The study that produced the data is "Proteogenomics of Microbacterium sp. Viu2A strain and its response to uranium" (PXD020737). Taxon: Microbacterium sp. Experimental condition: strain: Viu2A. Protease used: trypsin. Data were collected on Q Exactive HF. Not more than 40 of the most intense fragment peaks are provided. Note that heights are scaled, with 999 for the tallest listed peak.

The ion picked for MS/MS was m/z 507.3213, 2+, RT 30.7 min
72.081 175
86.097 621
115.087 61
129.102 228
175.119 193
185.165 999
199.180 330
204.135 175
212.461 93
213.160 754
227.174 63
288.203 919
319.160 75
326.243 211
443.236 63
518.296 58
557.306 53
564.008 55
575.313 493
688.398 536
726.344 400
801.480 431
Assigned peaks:
- y2 +GK, 204.14
- y3 +D, 319.16
- y5 +AK, 518.30
- y6 +G, 575.31
- y7 +I, 688.40
- y8 +I, 801.48
- b2 +VI, 213.16
- b3 +I, 326.24
- y1-H2O, 129.10
- y6-H2O, 557.31
- a2, 185.17
- internal II-CO, 199.18
- internal II, 227.17
- imm. V, 72.08
- imm. L/I, 86.10
Peptide: VIIIGAKDGK
P(correct): 0.99
Mods: none | Precursor error: -0.0 ppm | Bond coverage: 6 of 9 | Measured neutral mass: 1012.628 Da